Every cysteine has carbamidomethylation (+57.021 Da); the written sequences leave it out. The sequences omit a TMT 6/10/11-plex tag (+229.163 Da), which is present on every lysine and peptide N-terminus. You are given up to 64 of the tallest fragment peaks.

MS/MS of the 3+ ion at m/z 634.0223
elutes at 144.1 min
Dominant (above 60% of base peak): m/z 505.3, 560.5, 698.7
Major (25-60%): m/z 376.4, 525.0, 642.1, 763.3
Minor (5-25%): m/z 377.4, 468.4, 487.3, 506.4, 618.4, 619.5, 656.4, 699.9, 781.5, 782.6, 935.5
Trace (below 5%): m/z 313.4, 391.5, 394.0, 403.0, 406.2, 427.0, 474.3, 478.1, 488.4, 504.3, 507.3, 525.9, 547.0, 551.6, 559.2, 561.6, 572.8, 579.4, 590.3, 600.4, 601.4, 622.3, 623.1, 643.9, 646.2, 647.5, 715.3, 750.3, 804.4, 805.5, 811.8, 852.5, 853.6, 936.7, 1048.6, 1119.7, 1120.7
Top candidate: ETSVSAMLAYLEK - 0.99
Modifications: only the fixed ones | Elemental formula: C79[13C]8H144N16[15N]2O26S | Theoretical neutral mass: 1899.0429 Da | Precursor mass error: +1.1 ppm | Explained intensity: 89% | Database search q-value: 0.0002 | Organism: Paratrimastix pyriformis | Precursor neutral mass: 1899.045 Da
Annotation:
m/z 560.5: b9^2
m/z 698.7: b11^2
m/z 505.3: y2
m/z 642.1: b10^2
m/z 763.3: b12^2
m/z 525.0: b8^2
m/z 376.4: y1
m/z 618.4: y3 or a4
m/z 781.5: y4
m/z 506.4: y2+i
m/z 468.4: b7^2
m/z 377.4: y1+i
m/z 782.6: y4+i
m/z 487.3: y2-18
m/z 935.5: b7
m/z 1119.7: b9
m/z 852.5: y5
m/z 804.4: b6
m/z 1120.7: b9+i
m/z 936.7: b7+i
m/z 600.4: y3-18
m/z 391.5: y4^2
m/z 1048.6: b8
m/z 805.5: b6+i
m/z 853.6: y5+i
m/z 488.4: y2-18+i
m/z 601.4: y3-18+i

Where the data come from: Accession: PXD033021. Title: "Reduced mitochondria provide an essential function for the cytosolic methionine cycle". Sample source (organism): Paratrimastix pyriformis. The study maps the subcellular proteome of the free-living anaerobic flagellate Paratrimastix pyriformis, which has reduced mitochondria, using LOPIT. Differential centrifugation fractions were TMT-labelled, pooled into one multiplex and split into high-pH reversed-phase fractions, to assign proteins to organelles including those of one-carbon folate metabolism. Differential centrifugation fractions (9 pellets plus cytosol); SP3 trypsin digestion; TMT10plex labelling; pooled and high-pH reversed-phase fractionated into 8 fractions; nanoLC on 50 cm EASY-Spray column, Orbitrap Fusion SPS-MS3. Recorded for this sample: material: cells; tmt channels: differential centrifugation subcellular fractions (LOPIT). Protease for the digest: trypsin. The measurements used Orbitrap Fusion as the mass spectrometer and CID for fragmentation. Expect fragment mass errors of up to 0.5 m/z.